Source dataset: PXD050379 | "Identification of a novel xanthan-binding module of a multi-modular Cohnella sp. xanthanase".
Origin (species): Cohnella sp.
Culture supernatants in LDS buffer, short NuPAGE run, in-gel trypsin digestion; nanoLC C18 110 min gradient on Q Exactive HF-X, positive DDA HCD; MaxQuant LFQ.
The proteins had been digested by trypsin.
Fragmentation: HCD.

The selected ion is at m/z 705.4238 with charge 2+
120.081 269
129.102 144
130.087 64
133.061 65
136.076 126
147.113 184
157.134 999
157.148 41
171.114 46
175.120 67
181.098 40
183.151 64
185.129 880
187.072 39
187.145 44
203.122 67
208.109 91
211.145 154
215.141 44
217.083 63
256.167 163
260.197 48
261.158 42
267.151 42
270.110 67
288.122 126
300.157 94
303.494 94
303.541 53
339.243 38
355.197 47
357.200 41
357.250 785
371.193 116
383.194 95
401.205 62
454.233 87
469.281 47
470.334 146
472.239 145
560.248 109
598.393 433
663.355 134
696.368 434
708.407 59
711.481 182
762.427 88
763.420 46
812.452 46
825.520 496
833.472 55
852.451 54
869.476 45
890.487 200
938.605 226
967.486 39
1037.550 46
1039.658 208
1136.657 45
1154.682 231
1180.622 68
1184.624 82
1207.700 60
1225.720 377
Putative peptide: ALADTINLGALPLK (confidence 0.99)
Modifications: none
Calculated mass: 1408.8290 Da
Intensity explained: 73%
Bond coverage: 12 of 13
Source protein: Protein translocase subunit SecD (secD, A0ABT6TDK3)
Position in protein: 210-223
Order not fixed by the main ion series: A1-L2
Peak labels: 147.113 [y1] | 260.197 [y2] | 357.250 [y3] | 470.334 [y4] | 598.393 [y6] | 711.481 [y7] | 825.520 [y8] | 938.605 [y9] | 1039.658 [y10] | 1154.682 [y11] | 1225.720 [y12] | 185.129 [b2] | 256.167 [b3] | 371.193 [b4] | 472.239 [b5] | 812.452 [b8] | 869.476 [b9] | 129.102 [y1-H2O] | 130.087 [y1-NH3] | 339.243 [y3-H2O] | 1207.700 [y12-H2O] | 454.233 [b5-H2O] | 852.451 [b9-NH3] | 157.134 [a2] | 171.114 [LG internal] | 183.151 [LP-CO internal] | 187.072 [AD internal] | 187.145 [TI-CO internal] | 211.145 [LP internal] | 215.141 [TI internal] | 217.083 [DT internal] | 270.110 [ADT-H2O internal] | 288.122 [ADT internal] | 300.157 [LAD internal] | 401.205 [LADT internal]